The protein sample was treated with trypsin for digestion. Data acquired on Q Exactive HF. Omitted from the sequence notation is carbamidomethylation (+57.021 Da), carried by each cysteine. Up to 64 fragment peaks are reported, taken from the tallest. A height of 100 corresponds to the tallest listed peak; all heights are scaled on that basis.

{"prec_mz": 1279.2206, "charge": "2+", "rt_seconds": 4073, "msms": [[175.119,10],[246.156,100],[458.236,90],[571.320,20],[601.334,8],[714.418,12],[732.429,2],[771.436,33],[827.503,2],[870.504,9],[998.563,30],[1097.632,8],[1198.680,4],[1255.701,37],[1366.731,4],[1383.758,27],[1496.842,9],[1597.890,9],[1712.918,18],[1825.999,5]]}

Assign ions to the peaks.
175.119 [y1] | 246.156 [y2] | 458.236 [y4] | 571.320 [y5] | 601.334 [b6-18] | 714.418 [b7-18] | 732.429 [b7] | 771.436 [y7] | 827.503 [b8-18] | 870.504 [y8] | 998.563 [y10] | 1097.632 [y11] | 1198.680 [y12] | 1255.701 [y13] | 1366.731 [y14-17] | 1383.758 [y14] | 1496.842 [y15] | 1597.890 [y16] | 1712.918 [y17] | 1825.999 [y18]

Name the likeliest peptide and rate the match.
VFTGLTLLDTIQGTVGAVSLIPDAR
Confidence in the match: 0.99

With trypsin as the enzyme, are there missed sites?
No.

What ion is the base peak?
m/z 246.156, ion y2, the last 2 residues (AR), charge 1+.

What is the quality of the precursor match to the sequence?
The m/z calculates to 1279.2154, so the error is +4.0 ppm.